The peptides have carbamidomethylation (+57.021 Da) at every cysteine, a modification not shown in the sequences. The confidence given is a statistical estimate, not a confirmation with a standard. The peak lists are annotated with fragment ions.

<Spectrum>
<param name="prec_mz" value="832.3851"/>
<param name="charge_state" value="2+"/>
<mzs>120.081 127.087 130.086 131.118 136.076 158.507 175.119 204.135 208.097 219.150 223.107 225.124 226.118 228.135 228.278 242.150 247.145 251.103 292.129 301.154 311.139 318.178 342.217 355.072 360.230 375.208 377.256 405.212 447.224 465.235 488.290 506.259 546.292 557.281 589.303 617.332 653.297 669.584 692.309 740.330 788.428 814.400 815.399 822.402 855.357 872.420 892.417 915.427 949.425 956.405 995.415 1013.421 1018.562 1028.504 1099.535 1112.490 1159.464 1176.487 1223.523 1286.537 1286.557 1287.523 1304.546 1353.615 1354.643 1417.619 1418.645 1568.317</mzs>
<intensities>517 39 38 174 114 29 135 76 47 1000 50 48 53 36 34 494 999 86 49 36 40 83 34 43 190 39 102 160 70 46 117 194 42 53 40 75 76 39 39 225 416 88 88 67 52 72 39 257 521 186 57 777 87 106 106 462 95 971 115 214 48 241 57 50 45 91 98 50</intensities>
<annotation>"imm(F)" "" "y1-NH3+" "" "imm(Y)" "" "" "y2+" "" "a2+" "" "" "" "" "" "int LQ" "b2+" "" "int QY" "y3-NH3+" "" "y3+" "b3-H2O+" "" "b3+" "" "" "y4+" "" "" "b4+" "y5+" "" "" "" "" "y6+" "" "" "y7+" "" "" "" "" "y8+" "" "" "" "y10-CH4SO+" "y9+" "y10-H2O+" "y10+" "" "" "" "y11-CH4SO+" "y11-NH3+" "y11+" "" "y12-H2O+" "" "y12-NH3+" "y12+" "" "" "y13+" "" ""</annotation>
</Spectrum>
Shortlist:
* FVLQYGTDSM[Oxidation]TSNGK	99%
Modifications: oxidation on M10; Formula: C71H110N18O26S; Cleavages seen: 12 of 14; Order not shown by the fragments: F1-V2, G14-K15

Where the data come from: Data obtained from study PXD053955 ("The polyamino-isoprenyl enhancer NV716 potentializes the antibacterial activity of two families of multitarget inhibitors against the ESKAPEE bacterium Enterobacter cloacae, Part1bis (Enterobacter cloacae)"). The sample comes from Enterobacter cloacae. Recorded for this sample: strain: ATCC 23355; material: cell lysate; extract: streptavidin enrichment of click-labelled proteins. Proteolytic enzyme: trypsin. Spectra were acquired on Q Exactive Plus. The software merged each recognised isotope cluster into one peak at charge 1.